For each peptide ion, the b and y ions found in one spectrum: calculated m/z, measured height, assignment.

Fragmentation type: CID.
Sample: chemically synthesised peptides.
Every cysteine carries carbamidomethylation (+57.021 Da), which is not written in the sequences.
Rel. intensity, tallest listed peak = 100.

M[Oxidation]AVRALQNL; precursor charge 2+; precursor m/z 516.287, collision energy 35
	219.080 Th, 7 <b2>
	246.145 Th, 27 <y2>
	318.148 Th, 12 <b3>
	357.716 Th, 5 <y6 2+>
	374.203 Th, 43 <y3>
	393.718 Th, 13 <b7 2+>
	407.251 Th, 5 <y7 2+>
	442.769 Th, 28 <y8 2+>
	450.740 Th, 100 <b8 2+>
	474.249 Th, 14 <b4>
	487.287 Th, 14 <y4>
	545.286 Th, 7 <b5>
	558.325 Th, 6 <y5>
	658.370 Th, 43 <b6>
	714.426 Th, 18 <y6>
	786.429 Th, 88 <b7>
	813.494 Th, 6 <y7>
	884.531 Th, 3 <y8>
	900.472 Th, 7 <b8>

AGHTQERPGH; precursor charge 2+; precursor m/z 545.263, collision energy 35
	156.077 Th, 3 <y1>
	213.098 Th, 2 <y2>
	248.119 Th, 7 <b5 2+>
	266.125 Th, 16 <b3>
	310.151 Th, 29 <y3>
	367.172 Th, 12 <b4>
	390.691 Th, 1 <b7 2+>
	412.704 Th, 14 <y7 2+>
	439.217 Th, 2 <b8 2+>
	466.252 Th, 19 <y4>
	467.728 Th, 27 <b9 2+>
	481.234 Th, 100 <y8 2+>
	495.231 Th, 10 <b5>
	509.744 Th, 12 <y9 2+>
	595.295 Th, 23 <y5>
	624.274 Th, 10 <b6>
	723.353 Th, 27 <y6>
	780.375 Th, 47 <b7>
	824.401 Th, 49 <y7>
	877.427 Th, 3 <b8>
	934.449 Th, 13 <b9>

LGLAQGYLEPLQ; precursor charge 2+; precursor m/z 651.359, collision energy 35
	260.160 Th, 6 <y2>
	284.197 Th, 1 <b3>
	355.234 Th, 3 <b4>
	357.213 Th, 56 <y3>
	483.293 Th, 8 <b5>
	486.256 Th, 48 <y4>
	540.314 Th, 4 <b6>
	599.340 Th, 24 <y5>
	703.377 Th, 15 <b7>
	762.403 Th, 4 <y6>
	816.461 Th, 55 <b8>
	819.425 Th, 12 <y7>
	945.504 Th, 100 <b9>
	947.483 Th, 11 <y8>
	1018.520 Th, 3 <y9>
	1042.557 Th, 2 <b10>
	1155.641 Th, 25 <b11>

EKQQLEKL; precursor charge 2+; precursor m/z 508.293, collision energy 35
	260.197 Th, 83 <y2>
	386.203 Th, 17 <b3>
	389.239 Th, 33 <y3>
	442.745 Th, 100 <b7 2+>
	443.771 Th, 100 <y7 2+>
	502.324 Th, 33 <y4>
	627.346 Th, 17 <b5>
	630.382 Th, 33 <y5>
	756.389 Th, 33 <b6>
	758.441 Th, 83 <y6>
	884.484 Th, 17 <b7>

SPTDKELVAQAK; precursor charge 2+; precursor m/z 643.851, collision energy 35
	185.092 Th, 3 <b2>
	218.150 Th, 10 <y2>
	286.140 Th, 6 <b3>
	315.203 Th, 10 <y6 2+>
	329.656 Th, 14 <b6 2+>
	346.208 Th, 11 <y3>
	379.724 Th, 3 <y7 2+>
	386.198 Th, 4 <b7 2+>
	401.167 Th, 38 <b4>
	417.246 Th, 69 <y4>
	435.732 Th, 4 <b8 2+>
	443.771 Th, 21 <y8 2+>
	471.251 Th, 14 <b9 2+>
	501.285 Th, 28 <y9 2+>
	516.314 Th, 55 <y5>
	529.262 Th, 31 <b5>
	535.280 Th, 6 <b10 2+>
	551.809 Th, 61 <y10 2+>
	570.798 Th, 20 <b11 2+>
	600.335 Th, 62 <y11 2+>
	629.398 Th, 100 <y6>
	658.304 Th, 14 <b6>
	758.441 Th, 76 <y7>
	771.388 Th, 21 <b7>
	870.457 Th, 49 <b8>
	886.536 Th, 54 <y8>
	941.494 Th, 20 <b9>
	1001.563 Th, 46 <y9>
	1069.552 Th, 20 <b10>
	1102.610 Th, 20 <y10>
	1140.589 Th, 24 <b11>

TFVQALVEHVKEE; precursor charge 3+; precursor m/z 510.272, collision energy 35
	249.123 Th, 16 <b2>
	348.192 Th, 4 <b3>
	405.198 Th, 4 <y3>
	435.222 Th, 5 <y7 2+>
	476.250 Th, 4 <b4>
	491.764 Th, 5 <y8 2+>
	527.282 Th, 5 <y9 2+>
	591.312 Th, 16 <y10 2+>
	641.325 Th, 100 <y5>
	660.372 Th, 1 <b6>
	691.377 Th, 2 <b12 2+>
	714.380 Th, 5 <y12 2+>
	770.368 Th, 1 <y6>

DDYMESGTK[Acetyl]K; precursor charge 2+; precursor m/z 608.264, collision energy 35
	231.061 Th, 7 <b2>
	281.663 Th, 2 <y5 2+>
	317.218 Th, 20 <y2>
	394.124 Th, 56 <b3>
	411.705 Th, 3 <y7 2+>
	418.266 Th, 13 <y3>
	475.287 Th, 43 <y4>
	493.237 Th, 79 <y8 2+>
	525.165 Th, 29 <b4>
	535.211 Th, 4 <b9 2+>
	550.750 Th, 17 <y9 2+>
	562.320 Th, 100 <y5>
	654.208 Th, 48 <b5>
	691.362 Th, 93 <y6>
	741.240 Th, 26 <b6>
	798.261 Th, 7 <b7>
	822.403 Th, 79 <y7>
	899.309 Th, 11 <b8>
	985.466 Th, 20 <y8>
	1069.414 Th, 23 <b9>

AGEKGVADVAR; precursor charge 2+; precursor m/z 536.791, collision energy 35
	175.119 Th, 8 <y1>
	222.116 Th, 3 <b5 2+>
	246.156 Th, 2 <y2>
	258.108 Th, 5 <b3>
	307.169 Th, 4 <b7 2+>
	345.224 Th, 44 <y3>
	386.203 Th, 8 <b4>
	408.240 Th, 30 <y8 2+>
	414.217 Th, 1 <b9 2+>
	443.225 Th, 9 <b5>
	449.735 Th, 2 <b10 2+>
	460.251 Th, 9 <y4>
	472.762 Th, 7 <y9 2+>
	501.272 Th, 12 <y10 2+>
	531.289 Th, 24 <y5>
	542.293 Th, 4 <b6>
	613.330 Th, 6 <b7>
	630.357 Th, 15 <y6>
	687.378 Th, 100 <y7>
	728.357 Th, 24 <b8>
	815.473 Th, 7 <y8>
	827.426 Th, 2 <b9>
	898.463 Th, 4 <b10>

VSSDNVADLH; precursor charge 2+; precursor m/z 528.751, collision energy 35
	156.077 Th, 5 <y1>
	187.108 Th, 20 <b2>
	269.161 Th, 33 <y2>
	384.188 Th, 27 <y3>
	389.167 Th, 11 <b4>
	435.701 Th, 22 <y8 2+>
	455.225 Th, 84 <y4>
	479.217 Th, 16 <y9 2+>
	503.210 Th, 11 <b5>
	554.293 Th, 20 <y5>
	602.278 Th, 21 <b6>
	668.336 Th, 22 <y6>
	673.315 Th, 8 <b7>
	783.363 Th, 13 <y7>
	788.342 Th, 23 <b8>
	870.395 Th, 100 <y8>
	901.426 Th, 5 <b9>
	957.427 Th, 26 <y9>

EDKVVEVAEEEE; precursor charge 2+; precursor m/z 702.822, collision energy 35
	245.077 Th, 1 <b2>
	277.103 Th, 6 <y2>
	373.172 Th, 3 <b3>
	406.146 Th, 9 <y3>
	472.240 Th, 10 <b4>
	500.253 Th, 3 <b9 2+>
	535.188 Th, 24 <y4>
	564.775 Th, 9 <b10 2+>
	571.309 Th, 32 <b5>
	580.788 Th, 3 <y10 2+>
	606.225 Th, 100 <y5>
	629.296 Th, 24 <b11 2+>
	638.301 Th, 4 <y11 2+>
	799.420 Th, 72 <b7>
	834.336 Th, 54 <y7>
	870.457 Th, 31 <b8>
	933.405 Th, 12 <y8>
	999.499 Th, 19 <b9>
	1032.473 Th, 3 <y9>
	1128.542 Th, 20 <b10>
	1160.568 Th, 2 <y10>
	1257.584 Th, 11 <b11>

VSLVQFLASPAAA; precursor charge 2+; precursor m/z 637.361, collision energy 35
	300.192 Th, 2 <b3>
	329.182 Th, 12 <y4>
	399.260 Th, 6 <b4>
	416.214 Th, 87 <y5>
	487.251 Th, 19 <y6>
	527.319 Th, 11 <b5>
	600.335 Th, 35 <y7>
	674.387 Th, 28 <b6>
	747.404 Th, 14 <y8>
	787.471 Th, 27 <b7>
	858.508 Th, 100 <b8>
	875.462 Th, 9 <y9>
	945.540 Th, 9 <b9>
	974.531 Th, 1 <y10>
	1113.630 Th, 4 <b11>

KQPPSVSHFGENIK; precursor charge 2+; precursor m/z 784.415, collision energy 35
	257.161 Th, 3 <b2>
	374.240 Th, 2 <y3>
	504.767 Th, 1 <b9 2+>
	515.769 Th, 2 <y9 2+>
	538.298 Th, 2 <b5>
	560.304 Th, 3 <y5>
	607.812 Th, 2 <y11 2+>
	637.367 Th, 3 <b6>
	654.820 Th, 2 <b12 2+>
	656.338 Th, 100 <y12 2+>
	707.372 Th, 3 <y6>
	711.362 Th, 39 <b13 2+>
	720.367 Th, 21 <y13 2+>
	724.399 Th, 2 <b7>
	844.431 Th, 2 <y7>
	861.458 Th, 2 <b8>
	931.463 Th, 4 <y8>
	1008.526 Th, 1 <b9>
	1030.532 Th, 1 <y9>
	1117.564 Th, 1 <y10>
	1214.616 Th, 5 <y11>
	1311.669 Th, 38 <y12>

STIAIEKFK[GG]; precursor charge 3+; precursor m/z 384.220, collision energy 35
	189.087 Th, 16 <b2>
	204.616 Th, 1 <y2 2+>
	261.156 Th, 4 <y1>
	268.663 Th, 2 <y3 2+>
	302.171 Th, 2 <b3>
	333.184 Th, 2 <y4 2+>
	372.219 Th, 14 <b7 2+>
	373.208 Th, 7 <b4>
	389.727 Th, 11 <y5 2+>
	408.224 Th, 7 <y2>
	425.245 Th, 19 <y6 2+>
	481.787 Th, 100 <y7 2+>
	486.292 Th, 2 <b5>
	532.311 Th, 3 <y8 2+>
	536.319 Th, 9 <y3>
	665.362 Th, 13 <y4>
	778.446 Th, 9 <y5>
	849.483 Th, 2 <y6>

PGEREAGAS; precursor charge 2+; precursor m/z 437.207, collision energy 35
	155.081 Th, 5 <b2>
	177.087 Th, 4 <y2>
	220.616 Th, 2 <b4 2+>
	234.108 Th, 1 <y3>
	284.124 Th, 10 <b3>
	285.138 Th, 9 <b5 2+>
	305.146 Th, 2 <y4>
	320.656 Th, 23 <b6 2+>
	349.167 Th, 15 <b7 2+>
	384.685 Th, 100 <b8 2+>
	440.225 Th, 4 <b4>
	569.268 Th, 11 <b5>
	590.289 Th, 9 <y6>
	640.305 Th, 18 <b6>
	697.326 Th, 22 <b7>
	719.332 Th, 7 <y7>
	768.363 Th, 40 <b8>
	776.353 Th, 21 <y8>